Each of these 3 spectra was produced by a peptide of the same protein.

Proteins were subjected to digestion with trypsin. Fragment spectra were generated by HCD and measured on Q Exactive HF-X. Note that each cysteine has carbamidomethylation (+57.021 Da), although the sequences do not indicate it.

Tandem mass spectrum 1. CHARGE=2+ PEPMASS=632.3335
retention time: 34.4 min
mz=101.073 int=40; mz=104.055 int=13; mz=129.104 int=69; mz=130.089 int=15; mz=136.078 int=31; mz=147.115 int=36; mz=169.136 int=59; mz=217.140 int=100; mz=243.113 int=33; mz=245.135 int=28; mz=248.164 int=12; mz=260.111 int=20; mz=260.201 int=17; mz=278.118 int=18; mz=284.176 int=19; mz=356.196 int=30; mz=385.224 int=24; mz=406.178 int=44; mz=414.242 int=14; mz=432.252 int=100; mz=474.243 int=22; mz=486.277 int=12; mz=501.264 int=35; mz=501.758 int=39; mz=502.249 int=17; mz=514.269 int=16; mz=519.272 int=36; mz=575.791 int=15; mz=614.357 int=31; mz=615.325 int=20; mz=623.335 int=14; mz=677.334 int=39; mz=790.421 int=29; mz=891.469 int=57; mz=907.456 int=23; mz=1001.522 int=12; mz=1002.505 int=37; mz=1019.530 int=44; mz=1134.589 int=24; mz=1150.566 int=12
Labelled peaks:
101.073 → imm(Q)
104.055 → imm(M)
129.104 → y1-H2O
130.089 → y1-NH3
136.078 → imm(Y)
147.115 → y1
217.140 → a2
245.135 → b2
260.111 → MQ internal
284.176 → y2
385.224 → y3
474.243 → b4
501.264 → y8-H2O^2+
501.758 → y8-NH3^2+
514.269 → y4
575.791 → y9^2+
677.334 → y5
790.421 → y6
891.469 → y7
1001.522 → y8-H2O
1002.505 → y8-NH3
1019.530 → y8
1150.566 → y9
Assignment: IMQTLYETHK
Probability: 99%

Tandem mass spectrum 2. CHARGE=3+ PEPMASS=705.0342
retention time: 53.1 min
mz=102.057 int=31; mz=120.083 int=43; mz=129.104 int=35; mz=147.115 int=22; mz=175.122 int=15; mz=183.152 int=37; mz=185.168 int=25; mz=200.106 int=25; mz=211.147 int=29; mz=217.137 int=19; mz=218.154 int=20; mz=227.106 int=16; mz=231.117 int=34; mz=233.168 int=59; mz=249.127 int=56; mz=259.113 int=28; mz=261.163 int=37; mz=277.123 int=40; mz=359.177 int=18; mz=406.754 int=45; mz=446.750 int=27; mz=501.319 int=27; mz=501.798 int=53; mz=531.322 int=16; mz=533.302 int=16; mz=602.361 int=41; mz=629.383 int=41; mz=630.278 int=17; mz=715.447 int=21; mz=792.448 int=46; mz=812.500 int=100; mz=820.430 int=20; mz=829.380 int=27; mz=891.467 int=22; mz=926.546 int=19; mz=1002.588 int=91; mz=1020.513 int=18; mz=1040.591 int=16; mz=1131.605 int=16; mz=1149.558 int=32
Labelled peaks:
102.057 → imm(E)
120.083 → imm(F)
129.104 → y1-H2O
147.115 → y1
200.106 → b2
218.154 → y2
359.177 → PFN internal
406.754 → y8^2+
531.322 → y5
602.361 → y6
715.447 → y7
812.500 → y8
829.380 → b7
926.546 → y9
1040.591 → y10
Assignment: AQKQEDEPFNNPLAEALAK
Probability: 99%
Probably co-isolated: EFEPLYQAALAR (2+, m/z 704.38): y1 175.122, b2 277.123, y5 501.319, y6 629.383, y7 792.448, y9 1002.588

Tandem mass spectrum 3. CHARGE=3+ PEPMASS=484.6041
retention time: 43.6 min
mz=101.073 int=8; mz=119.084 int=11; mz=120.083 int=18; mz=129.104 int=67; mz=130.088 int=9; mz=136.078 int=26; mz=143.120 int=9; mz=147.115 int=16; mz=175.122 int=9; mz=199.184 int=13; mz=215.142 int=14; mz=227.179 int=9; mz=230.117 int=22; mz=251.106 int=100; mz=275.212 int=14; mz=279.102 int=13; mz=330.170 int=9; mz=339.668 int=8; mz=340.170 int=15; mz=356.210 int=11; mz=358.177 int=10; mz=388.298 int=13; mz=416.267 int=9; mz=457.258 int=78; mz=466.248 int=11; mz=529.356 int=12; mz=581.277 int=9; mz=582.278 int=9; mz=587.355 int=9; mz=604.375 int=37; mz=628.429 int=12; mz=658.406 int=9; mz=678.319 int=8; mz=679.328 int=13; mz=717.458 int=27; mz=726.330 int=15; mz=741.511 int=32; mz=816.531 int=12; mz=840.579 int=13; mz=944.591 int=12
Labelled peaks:
101.073 → imm(Q)
129.104 → y1-H2O
130.088 → y1-NH3
136.078 → imm(Y)
147.115 → y1
251.106 → a2
275.212 → y2
279.102 → b2
330.170 → ITD internal
358.177 → TQQ internal
388.298 → y3
587.355 → y10^2+
604.375 → y5
717.458 → y6
816.531 → y7
944.591 → y8
Assignment: DYTQQVITDIKK
Probability: 99%

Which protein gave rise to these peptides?
DNA topoisomerase 3 (topB, A0A2X0QJF9, Brochothrix thermosphacta).

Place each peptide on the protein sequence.
IMQTLYETHK (296-305), DYTQQVITDIKK (577-588), AQKQEDEPFNNPLAEALAK (696-714).

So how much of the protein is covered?
The sequence coverage is 41 of 721 residues, equal to 6%.